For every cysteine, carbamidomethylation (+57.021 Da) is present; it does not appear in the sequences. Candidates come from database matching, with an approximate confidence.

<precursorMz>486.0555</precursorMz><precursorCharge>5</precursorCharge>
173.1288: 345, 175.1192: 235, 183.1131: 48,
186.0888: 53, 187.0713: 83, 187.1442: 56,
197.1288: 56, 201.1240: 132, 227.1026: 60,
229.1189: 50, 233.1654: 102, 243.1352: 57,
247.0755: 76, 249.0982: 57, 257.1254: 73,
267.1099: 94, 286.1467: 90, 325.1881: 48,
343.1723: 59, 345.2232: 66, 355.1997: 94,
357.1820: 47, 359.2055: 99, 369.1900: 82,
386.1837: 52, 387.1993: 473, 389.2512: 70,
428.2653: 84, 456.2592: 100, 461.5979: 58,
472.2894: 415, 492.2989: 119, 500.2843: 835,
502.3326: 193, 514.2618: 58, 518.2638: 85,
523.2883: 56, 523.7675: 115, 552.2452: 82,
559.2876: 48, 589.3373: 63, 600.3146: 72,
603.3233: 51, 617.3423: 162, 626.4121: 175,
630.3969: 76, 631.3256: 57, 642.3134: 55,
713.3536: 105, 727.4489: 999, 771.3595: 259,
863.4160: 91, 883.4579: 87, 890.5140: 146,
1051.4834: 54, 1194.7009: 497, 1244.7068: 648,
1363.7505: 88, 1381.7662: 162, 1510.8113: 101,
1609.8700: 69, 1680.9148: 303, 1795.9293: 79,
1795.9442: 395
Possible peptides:
- RETLMDAVEHPEKYPQLTIR | 0.99
PTMs: none | Chemical formula: C106H172N30O33S | Precursor error: -0.5 ppm | Backbone bonds with an ion: 14 of 19 | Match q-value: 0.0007 | Taxon: Enterobacter cloacae | Neutral mass: 2425.241 Da | Order not fixed by the main ion series: R1-T3, P11-K13, T18-I19
Peak annotations: y_1 175.1192; y_3 389.2512; y_4 502.3326; y_5 630.3969; y_6 727.4489; y_7 890.5140; y_10 1244.7068; y_11 1381.7662; y_12 1510.8113; y_13 1609.8700; y_14 1680.9148; y_15 1795.9293; b_3 387.1993; b_4 500.2843; b_5 631.3256; b_16^3+ 642.3134; y_11-H2O 1363.7505; b_3-H2O 369.1900; a_3 359.2055; a_4 472.2894; int DA 187.0713; int VE-CO 201.1240; int PE 227.1026; int VE 229.1189; int MD 247.0755; int EH-H2O 249.0982; int EH 267.1099; int PEK 355.1997; int PEKY 518.2638

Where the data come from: Sample from Enterobacter cloacae. Digestion protease: trypsin. Measured on Q Exactive Plus. Multiply charged fragments may be listed at their singly charged m/z, since the data were charge-deconvoluted.